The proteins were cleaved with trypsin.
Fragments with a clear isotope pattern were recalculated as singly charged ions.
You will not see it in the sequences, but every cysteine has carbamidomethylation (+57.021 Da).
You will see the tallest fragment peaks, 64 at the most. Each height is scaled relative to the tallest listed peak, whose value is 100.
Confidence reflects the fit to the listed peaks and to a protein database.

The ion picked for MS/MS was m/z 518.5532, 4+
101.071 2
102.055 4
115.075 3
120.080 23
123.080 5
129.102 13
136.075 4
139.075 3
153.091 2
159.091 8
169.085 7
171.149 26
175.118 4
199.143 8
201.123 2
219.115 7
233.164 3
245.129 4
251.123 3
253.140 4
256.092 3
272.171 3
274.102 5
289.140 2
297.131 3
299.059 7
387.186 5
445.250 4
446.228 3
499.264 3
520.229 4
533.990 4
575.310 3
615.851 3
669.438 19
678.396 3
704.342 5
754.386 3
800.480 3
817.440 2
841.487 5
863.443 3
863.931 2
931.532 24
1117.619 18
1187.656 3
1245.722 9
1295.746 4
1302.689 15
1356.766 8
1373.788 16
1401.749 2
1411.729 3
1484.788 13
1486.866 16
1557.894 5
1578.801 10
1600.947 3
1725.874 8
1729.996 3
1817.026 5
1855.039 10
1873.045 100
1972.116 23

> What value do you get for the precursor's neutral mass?
2070.184 Da, the result of (m/z minus 1.00728) times 4.

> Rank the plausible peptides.
VVGSELIQKYLGDGPKLVR
Match confidence: very strong, 99%

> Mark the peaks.
y17 (1873.05); a2 (171.15); y18 (1972.12); y6 (669.44); b10 (1117.62); y13 (1486.87); y12 (1373.79); y17-H2O (1855.04); y11 (1245.72); b2 (199.14); y12-NH3 (1356.77); y8 (841.49); int. GSEL (387.19); int. GSE (274.10); imm. Y (136.08); y1 (175.12); imm. E (102.06); y14+++ (533.99); y12-H2O++ (678.40); b11++ (615.85); y14++ (800.48); int. GSE-H2O (256.09); imm. Q (101.07)

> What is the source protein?
26S proteasome regulatory subunit 4 (PSMC1, P62191, Homo sapiens), residues 250 to 268.

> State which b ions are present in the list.
b2, b10 and b11.